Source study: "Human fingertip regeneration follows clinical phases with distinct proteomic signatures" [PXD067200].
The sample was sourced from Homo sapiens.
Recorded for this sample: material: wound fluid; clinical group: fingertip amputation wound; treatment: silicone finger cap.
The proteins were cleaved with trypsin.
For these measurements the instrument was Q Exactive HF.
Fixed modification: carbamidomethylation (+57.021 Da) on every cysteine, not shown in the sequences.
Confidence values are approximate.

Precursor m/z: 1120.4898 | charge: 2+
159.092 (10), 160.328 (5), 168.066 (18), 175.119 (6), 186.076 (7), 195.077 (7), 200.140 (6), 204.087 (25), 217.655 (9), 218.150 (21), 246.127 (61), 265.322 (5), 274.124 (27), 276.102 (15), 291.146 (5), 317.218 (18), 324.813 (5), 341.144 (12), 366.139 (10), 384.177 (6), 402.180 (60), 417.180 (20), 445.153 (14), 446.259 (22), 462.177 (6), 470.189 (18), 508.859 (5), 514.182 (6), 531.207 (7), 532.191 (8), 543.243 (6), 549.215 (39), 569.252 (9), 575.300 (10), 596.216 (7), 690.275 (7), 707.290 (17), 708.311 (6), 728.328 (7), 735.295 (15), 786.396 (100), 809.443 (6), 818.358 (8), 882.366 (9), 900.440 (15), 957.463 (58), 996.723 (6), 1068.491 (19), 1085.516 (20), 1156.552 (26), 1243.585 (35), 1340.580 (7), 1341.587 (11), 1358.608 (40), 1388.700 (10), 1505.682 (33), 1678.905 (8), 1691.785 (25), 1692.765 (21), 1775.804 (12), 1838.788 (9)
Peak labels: 159.092 = immonium W, 200.140 = y(2)-H2O, 218.150 = y(2), 246.127 = a(2), 274.124 = b(2), 276.102 = internal QM[+15.9949], 317.218 = y(3), 341.144 = internal PNE, 402.180 = b(3), 446.259 = y(4), 462.177 = internal QM[+15.9949]W, 470.189 = internal PNEE, 531.207 = b(4)-H2O, 532.191 = b(4)-NH3, 549.215 = b(4), 569.252 = internal PNEEV, 575.300 = y(5), 596.216 = internal M[+15.9949]WFD, 735.295 = b(5), 786.396 = y(7), 818.358 = b(6)-CH4SO, 882.366 = b(6), 900.440 = y(8), 957.463 = y(9), 1068.491 = y(10)-NH3, 1085.516 = y(10), 1156.552 = y(11), 1243.585 = y(12), 1341.587 = y(13)-NH3, 1358.608 = y(13), 1505.682 = y(14), 1691.785 = y(15), 1838.788 = y(16)
Sequence: CIQM[+15.9949]WFDSAQGNPNEEVAK [99%]
Calculated monoisotopic mass: 2238.9674 Da
Mass error: -1.1 ppm
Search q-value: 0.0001
Protein match: Folate receptor gamma (FOLR3, P41439)
Location: 209-227
Neutral mass: 2238.965 Da
Stretches of unproven order: C1-I2, P13-N14, A18-K19